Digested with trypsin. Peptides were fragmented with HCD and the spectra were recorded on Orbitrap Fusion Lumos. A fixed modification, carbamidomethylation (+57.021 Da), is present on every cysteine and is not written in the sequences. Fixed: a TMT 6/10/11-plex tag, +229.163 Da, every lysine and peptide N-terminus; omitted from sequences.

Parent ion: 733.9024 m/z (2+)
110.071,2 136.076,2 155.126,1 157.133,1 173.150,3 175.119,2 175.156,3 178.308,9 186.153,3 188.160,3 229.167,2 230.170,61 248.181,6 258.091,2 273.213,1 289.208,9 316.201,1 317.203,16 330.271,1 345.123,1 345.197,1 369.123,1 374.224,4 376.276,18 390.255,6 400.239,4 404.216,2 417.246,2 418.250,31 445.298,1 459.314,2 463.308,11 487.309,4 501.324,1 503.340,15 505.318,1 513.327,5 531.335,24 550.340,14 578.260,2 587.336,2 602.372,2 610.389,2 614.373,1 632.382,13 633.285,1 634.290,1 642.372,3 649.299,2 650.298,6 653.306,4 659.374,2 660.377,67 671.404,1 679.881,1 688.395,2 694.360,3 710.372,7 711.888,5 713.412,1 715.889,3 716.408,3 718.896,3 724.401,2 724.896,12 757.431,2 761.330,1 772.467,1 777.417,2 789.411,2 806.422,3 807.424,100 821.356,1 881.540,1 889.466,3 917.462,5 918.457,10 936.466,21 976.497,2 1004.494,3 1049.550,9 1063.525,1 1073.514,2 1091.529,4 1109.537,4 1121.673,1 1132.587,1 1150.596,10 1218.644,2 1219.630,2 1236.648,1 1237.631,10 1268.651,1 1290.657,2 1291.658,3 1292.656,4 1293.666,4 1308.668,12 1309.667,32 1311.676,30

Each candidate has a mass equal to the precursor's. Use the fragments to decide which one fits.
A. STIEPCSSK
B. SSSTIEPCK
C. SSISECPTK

Select A (STIEPCSSK). A count of matched b and y ions gives 17 for A, 4 for B and 4 for C.

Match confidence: firm, 99%
Annotated peaks: 807.424 y5, 660.377 b4, 230.170 intact tag, 418.250 b2, 531.335 b3, 936.466 y6, 376.276 y1, 317.203 b1, 503.340 a3, 550.340 y3, 632.382 a4, 724.896 p-H2O^2, 463.308 y2, 918.457 y6-H2O, 1150.596 y8, 289.208 a1, 1049.550 y7, 710.372 y4, 390.255 a2, 917.462 b6, 513.327 b3-H2O, 400.239 b2-H2O, 1091.529 b8, 1004.494 b7, 889.466 a6, 642.372 b4-H2O, 789.411 y5-H2O, 404.216 y5^2, 1073.514 b8-H2O, 976.497 a7, 258.091 internal-PC, 757.431 b5, 345.123 internal-PCS, 445.298 y2-H2O, 1132.587 y8-H2O, 1063.525 a8